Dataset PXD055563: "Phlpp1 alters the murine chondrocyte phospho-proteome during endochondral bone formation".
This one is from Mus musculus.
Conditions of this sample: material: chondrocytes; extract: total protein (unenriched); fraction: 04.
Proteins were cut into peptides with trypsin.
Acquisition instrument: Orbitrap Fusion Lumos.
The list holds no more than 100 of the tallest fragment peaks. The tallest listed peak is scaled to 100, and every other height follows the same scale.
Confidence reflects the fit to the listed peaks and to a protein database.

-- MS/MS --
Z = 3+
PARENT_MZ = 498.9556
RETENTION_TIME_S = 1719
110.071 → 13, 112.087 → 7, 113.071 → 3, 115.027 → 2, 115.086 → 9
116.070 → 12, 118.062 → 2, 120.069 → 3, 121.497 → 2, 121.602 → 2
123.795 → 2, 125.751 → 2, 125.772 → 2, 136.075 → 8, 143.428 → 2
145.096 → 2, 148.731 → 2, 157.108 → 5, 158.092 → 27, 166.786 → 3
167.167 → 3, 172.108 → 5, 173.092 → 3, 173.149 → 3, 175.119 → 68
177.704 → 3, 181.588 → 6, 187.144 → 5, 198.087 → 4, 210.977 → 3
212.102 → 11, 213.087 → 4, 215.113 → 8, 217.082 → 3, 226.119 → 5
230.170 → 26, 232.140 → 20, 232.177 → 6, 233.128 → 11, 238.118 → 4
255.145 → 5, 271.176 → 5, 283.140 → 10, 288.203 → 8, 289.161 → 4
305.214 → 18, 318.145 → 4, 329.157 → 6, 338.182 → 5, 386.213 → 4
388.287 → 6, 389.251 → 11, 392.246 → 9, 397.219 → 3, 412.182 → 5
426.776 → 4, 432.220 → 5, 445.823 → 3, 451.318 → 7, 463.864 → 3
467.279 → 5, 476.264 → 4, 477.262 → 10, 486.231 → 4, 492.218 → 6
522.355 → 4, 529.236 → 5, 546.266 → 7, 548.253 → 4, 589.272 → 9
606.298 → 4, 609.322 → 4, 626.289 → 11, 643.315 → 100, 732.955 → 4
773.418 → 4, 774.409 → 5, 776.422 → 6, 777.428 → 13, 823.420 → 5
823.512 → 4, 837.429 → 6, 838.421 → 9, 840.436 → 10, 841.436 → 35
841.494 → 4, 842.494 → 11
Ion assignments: y1+ +R at 175.119; y2+ +G at 232.140; y4+ +AE at 432.220; y5+ +N at 546.266; y6+ +P at 643.315; b2++ +[TMTpro]-K[TMTpro]D at 426.776; y1-H2O+ at 157.108; y1-NH3+ at 158.092; y2-NH3+ at 215.113; y5-NH3+ at 529.236; y6-NH3+ at 626.289; internal PNA at 283.140; internal PNAE at 412.182; immonium R-NH3 at 112.087; whole tag at 305.214
Putative peptide: [TMTpro]-K[TMTpro]DPNAEGR (98%)
Modifications: a TMTpro tag on the N-terminus and a TMTpro tag on K1
Molecular formula: C51[13C]14H109N15[15N]4O20
Cleavages seen: 5 of 7
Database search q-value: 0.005
Taxon: Mus musculus